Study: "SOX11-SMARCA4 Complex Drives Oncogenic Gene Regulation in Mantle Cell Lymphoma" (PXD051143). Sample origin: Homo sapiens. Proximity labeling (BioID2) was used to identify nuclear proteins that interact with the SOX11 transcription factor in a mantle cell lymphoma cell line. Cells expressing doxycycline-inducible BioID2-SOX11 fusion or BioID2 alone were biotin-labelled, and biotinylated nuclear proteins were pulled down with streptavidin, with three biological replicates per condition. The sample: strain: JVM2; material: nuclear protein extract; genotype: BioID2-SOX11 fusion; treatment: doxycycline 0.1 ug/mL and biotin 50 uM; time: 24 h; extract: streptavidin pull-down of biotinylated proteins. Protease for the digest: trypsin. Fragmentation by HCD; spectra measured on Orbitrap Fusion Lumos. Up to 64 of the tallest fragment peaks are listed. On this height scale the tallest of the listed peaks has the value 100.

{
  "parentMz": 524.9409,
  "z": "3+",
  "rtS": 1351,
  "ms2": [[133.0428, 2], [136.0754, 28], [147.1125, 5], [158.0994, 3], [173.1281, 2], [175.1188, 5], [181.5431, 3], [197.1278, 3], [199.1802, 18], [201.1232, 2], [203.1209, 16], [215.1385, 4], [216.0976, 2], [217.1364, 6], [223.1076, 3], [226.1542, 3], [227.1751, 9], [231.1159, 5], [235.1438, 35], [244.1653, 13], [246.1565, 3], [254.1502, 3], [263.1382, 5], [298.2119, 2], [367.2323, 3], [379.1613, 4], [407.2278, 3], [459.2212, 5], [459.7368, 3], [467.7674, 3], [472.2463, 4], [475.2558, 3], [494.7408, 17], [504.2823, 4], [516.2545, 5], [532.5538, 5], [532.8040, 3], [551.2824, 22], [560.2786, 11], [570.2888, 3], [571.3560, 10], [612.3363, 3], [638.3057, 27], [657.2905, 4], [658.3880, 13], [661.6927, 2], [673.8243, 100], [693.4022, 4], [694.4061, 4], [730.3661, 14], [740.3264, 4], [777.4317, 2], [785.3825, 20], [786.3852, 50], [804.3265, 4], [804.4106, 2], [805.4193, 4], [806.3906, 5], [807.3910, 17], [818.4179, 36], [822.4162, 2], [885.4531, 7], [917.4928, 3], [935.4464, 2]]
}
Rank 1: LLAC(pam)IASRPGQC(cam)GR
Est. probability: 90%
Modified residues: propionamide on C4 and carbamidomethylation on C12
Chemical formula: C64H113N23O19S2
Calculated monoisotopic mass: 1571.8025 Da
Precursor mass error: -1.0 ppm
Explained intensity: 36%
Cleavages seen: 7 of 13
Organism: Homo sapiens
Observed mass: 1571.801 Da
Residues the ladder does not order: S7-G13
Marked peaks: immonium C(cam) 133.0428, y(1) 175.1188, a(2) 199.1802, b(2) 227.1751, b(3) 298.2119, y(8)++ 459.2212, y(9)++ 494.7408, y(10)++ 551.2824, y(11)++ 638.3057, y(12)++ 673.8243, y(13)++ 730.3661